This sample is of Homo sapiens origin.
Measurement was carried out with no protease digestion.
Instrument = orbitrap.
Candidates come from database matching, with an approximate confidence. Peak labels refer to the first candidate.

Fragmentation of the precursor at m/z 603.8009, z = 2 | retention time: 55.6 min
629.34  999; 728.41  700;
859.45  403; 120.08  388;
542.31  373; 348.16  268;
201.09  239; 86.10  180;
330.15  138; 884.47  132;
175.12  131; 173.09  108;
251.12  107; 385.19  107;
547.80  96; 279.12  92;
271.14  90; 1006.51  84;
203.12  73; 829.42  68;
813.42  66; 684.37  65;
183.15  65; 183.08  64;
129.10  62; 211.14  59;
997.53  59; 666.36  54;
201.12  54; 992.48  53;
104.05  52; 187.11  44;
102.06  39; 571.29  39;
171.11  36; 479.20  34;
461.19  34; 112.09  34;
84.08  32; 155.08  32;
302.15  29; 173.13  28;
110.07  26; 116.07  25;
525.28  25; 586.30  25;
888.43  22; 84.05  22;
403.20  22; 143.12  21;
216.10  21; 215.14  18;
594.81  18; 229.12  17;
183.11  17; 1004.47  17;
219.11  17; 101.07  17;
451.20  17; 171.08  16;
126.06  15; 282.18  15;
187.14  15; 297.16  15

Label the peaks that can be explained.
y(1) +R (175.12); y(5) (542.31); y(6) +S (629.34); y(7) +V (728.41); y(8) +M (859.45); y(9) +F (1006.51); b(2) +EA (201.09); b(3) +F (348.16); b(4) +M (479.20); y(5)-NH3 (525.28); b(2)-H2O (183.08); b(3)-H2O (330.15); b(4)-H2O (461.19); a(1) (102.06); a(2) (173.09); a(4) (451.20); VS internal (187.11); AF internal (219.11); FM-CO internal (251.12); FM internal (279.12); PAQ internal (297.16); Imm-E-H2O (84.05); Imm-Q (101.07); Imm-M (104.05); Imm-R-NH3 (112.09); Imm-F (120.08)

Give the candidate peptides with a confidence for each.
EAFMVSPAQAR
Conf.: 0.99

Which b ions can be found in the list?
b2, b3 and b4.

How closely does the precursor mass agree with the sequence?
Expected m/z 603.8004; deviation +0.8 ppm.

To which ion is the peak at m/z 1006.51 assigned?
The m/z 1006.51 peak is y(9), meaning the last 9 residues (FMVSPAQAR), charge 1+.

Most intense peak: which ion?
Assignment for m/z 629.34: y(6), i.e. the last 6 residues (SPAQAR), charge 1+.